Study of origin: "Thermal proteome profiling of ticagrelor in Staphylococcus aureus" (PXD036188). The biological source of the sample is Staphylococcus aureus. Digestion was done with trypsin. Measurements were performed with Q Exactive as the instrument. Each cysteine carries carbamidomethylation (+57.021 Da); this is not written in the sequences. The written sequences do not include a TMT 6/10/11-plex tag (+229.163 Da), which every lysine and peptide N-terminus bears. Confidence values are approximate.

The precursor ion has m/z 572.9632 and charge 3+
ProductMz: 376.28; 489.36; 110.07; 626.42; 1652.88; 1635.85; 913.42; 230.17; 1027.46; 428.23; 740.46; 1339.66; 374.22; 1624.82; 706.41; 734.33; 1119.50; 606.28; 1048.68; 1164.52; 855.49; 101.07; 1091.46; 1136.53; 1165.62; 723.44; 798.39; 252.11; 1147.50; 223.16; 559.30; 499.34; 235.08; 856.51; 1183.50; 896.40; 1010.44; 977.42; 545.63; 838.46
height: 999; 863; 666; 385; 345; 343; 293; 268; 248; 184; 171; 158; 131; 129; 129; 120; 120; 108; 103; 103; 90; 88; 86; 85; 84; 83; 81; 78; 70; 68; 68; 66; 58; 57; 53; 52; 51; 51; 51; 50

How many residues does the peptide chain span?
Peptide length = 10 residues.

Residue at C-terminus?
The residue is lysine (K).

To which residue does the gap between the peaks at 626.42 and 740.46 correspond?
The two peaks differ by 114.04; this matches asparagine (N), residue mass 114.04.

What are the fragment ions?
376.28  y1
489.36  y2
626.42  y3
740.46  y4
855.49  y5
606.28  b3
734.33  b4
977.42  b6
1091.46  b7
723.44  y4-NH3
838.46  y5-NH3
428.23  b2-CH4SO
798.39  b5-CH4SO
913.42  b6-CH4SO
1027.46  b7-CH4SO
1164.52  b8-CH4SO
252.11  int. NH
101.07  imm(Q)
110.07  imm(H)
230.17  whole tag

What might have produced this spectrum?
M(ox)DNQQDNHIK (0.99)

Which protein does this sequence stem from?
Mini-ribonuclease 3 (mrnC, Q7BG62), residues 1 to 10 (other genes whose proteins hold it: 1).

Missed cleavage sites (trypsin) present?
No site was missed.